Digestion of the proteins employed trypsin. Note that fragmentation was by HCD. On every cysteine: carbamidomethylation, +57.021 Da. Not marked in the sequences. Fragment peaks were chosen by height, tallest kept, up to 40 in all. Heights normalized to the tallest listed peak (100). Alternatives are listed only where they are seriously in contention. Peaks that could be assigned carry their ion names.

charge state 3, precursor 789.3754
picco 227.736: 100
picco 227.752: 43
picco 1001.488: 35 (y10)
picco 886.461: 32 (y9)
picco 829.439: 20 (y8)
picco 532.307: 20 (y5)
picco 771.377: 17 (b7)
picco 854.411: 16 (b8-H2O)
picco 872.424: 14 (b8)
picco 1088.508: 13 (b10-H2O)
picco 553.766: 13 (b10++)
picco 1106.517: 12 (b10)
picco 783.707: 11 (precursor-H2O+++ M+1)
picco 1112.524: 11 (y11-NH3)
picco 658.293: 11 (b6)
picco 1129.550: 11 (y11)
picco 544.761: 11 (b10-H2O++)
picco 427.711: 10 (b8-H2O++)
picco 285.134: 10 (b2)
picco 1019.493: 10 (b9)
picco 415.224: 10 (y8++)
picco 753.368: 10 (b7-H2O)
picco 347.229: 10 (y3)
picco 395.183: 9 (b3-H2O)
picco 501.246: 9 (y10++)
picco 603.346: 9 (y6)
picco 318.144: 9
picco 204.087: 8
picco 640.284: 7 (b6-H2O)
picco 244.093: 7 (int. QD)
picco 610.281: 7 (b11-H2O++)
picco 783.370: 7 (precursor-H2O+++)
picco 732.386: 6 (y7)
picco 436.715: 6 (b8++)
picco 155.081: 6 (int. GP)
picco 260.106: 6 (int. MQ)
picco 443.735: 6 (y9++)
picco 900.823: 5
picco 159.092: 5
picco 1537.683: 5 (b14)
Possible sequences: {"HFQGTSITFSMQDGPEAGQTVK": 0.99}
Elemental formula: C102H156N28O35S; Calculated monoisotopic mass: 2365.1009 Da; Explained intensity: 70%; Bond coverage: 14 of 21; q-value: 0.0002; Observed mass: 2365.104 Da